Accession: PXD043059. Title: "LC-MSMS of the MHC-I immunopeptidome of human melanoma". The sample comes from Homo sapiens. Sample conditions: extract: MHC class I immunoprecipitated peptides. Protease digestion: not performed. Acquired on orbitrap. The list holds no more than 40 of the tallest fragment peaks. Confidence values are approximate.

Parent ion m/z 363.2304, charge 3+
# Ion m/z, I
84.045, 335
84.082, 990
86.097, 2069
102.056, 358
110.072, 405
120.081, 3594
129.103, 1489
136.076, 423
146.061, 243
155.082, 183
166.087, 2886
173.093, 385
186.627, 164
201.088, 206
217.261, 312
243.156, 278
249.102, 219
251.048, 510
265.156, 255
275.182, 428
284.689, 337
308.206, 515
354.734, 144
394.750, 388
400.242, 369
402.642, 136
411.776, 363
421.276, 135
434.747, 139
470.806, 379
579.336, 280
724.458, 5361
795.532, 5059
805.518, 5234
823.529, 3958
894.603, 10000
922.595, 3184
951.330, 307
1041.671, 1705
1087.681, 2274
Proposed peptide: RRSPVKVVF, probability 99%
PTMs: none | Molecular formula: C50H86N16O11 | Calculated mass: 1086.6662 Da | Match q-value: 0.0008 | Species: Homo sapiens | Order not shown by the fragments: R1-S3, P4-K6
Peak labels:
  84.082 Imm-K-NH3
  120.081 Imm-F
  166.087 y1
  265.156 y2
  400.242 b3
  579.336 b5-NH3
  724.458 b6
  795.532 a7
  805.518 b7-H2O
  823.529 b7
  894.603 a8
  922.595 b8
  1087.681 precursor